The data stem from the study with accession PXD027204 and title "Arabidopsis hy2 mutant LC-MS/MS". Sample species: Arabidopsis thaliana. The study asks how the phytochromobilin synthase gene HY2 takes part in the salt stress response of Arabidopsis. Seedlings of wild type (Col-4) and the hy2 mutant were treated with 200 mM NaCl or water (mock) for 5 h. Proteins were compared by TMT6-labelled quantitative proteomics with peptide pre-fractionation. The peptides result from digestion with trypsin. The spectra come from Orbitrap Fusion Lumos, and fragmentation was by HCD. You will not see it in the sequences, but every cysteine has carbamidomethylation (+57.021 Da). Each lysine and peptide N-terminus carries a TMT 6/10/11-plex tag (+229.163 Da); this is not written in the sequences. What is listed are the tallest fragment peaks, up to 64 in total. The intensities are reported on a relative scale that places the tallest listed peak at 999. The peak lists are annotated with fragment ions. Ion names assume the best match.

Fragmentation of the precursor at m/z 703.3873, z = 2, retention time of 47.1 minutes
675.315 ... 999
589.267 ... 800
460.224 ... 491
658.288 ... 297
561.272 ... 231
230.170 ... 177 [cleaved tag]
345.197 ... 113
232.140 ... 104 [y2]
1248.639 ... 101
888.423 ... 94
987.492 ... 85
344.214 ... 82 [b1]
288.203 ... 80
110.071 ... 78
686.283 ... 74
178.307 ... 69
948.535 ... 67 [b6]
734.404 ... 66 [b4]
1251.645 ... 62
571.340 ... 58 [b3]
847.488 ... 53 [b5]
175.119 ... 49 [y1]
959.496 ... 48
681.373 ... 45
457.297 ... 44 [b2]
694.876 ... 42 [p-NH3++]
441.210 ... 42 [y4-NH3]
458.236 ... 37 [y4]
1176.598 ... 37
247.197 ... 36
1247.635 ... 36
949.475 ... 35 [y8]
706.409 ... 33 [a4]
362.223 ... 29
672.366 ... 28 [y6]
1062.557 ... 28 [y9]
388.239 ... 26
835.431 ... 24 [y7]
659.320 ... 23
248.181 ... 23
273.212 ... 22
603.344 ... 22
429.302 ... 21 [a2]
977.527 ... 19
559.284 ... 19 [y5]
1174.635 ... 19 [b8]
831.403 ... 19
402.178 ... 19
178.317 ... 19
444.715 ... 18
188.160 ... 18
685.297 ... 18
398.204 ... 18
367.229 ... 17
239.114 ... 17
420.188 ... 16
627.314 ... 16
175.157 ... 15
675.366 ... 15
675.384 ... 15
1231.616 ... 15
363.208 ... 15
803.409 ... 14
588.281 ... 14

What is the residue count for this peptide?
10 residues in total.

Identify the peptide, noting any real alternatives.
NINYITPEGR
Probability: 99%

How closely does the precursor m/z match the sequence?
Against the calculated m/z of 703.3855, the error is +2.6 ppm.

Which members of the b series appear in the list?
b1, b2, b3, b4, b5, b6 and b8.